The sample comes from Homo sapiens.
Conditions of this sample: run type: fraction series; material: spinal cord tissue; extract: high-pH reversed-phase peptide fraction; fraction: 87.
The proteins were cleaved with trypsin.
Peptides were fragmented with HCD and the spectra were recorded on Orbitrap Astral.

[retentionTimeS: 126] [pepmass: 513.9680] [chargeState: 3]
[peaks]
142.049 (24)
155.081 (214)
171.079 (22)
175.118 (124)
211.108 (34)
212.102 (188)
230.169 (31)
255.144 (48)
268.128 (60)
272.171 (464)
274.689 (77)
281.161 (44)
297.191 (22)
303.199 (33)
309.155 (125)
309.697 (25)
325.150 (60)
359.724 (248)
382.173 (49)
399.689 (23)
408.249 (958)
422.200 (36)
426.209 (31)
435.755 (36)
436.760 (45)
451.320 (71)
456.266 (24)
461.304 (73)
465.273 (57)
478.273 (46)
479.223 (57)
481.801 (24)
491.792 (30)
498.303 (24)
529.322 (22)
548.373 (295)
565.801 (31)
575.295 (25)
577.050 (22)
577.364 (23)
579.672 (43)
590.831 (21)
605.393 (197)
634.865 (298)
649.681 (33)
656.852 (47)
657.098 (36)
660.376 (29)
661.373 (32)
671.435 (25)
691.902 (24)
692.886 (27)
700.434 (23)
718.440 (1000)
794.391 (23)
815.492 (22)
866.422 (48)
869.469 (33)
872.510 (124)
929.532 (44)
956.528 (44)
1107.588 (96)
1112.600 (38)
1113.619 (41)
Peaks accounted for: 175.118: y1 | 272.171: y2 | 869.469: y7 | 461.304: b2 | 671.435: b4 | 634.865: b9^2 | 255.144: y2-17
Top candidate: [+304.2071]-GVPLTQRPDPR [confident]
Explained intensity: 17%
Bond coverage: 4 of 10
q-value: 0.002
Observed mass: 1538.882 Da